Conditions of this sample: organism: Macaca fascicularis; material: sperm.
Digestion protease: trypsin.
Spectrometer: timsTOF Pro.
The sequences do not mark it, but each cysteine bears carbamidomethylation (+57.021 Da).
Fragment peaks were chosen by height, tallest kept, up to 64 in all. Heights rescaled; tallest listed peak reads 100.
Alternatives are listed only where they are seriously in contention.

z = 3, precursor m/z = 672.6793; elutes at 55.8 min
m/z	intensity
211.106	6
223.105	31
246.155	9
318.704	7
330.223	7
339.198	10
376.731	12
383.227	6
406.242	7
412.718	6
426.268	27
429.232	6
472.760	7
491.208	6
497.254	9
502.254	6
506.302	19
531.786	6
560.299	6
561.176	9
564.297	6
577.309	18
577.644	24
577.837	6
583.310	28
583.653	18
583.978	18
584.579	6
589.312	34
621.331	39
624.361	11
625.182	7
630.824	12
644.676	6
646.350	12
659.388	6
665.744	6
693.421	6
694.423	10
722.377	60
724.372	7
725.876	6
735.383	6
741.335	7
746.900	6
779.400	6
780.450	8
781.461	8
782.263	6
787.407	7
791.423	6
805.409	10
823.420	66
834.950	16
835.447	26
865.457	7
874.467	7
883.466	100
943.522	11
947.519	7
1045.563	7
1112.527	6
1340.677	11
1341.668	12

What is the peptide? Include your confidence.
SYPSLKPLGSYTTDFLAR (99%)

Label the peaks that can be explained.
246.155 y2 +AR, 506.302 y4 +FL, 621.331 y5 +D, 722.377 y6 +T, 823.420 y7 +T, 1340.677 y12, 791.423 y14++ +LK, 834.950 y15++ +S, 883.466 y16++ +P, 589.312 y16+++, 943.522 b9, 805.409 y7-H2O, 1112.527 y10-H2O, 725.876 y13-H2O++, 874.467 y16-H2O++, 223.105 a2, 426.268 internal-PSLK, 835.447 y15++ isotope, 1341.668 y12 isotope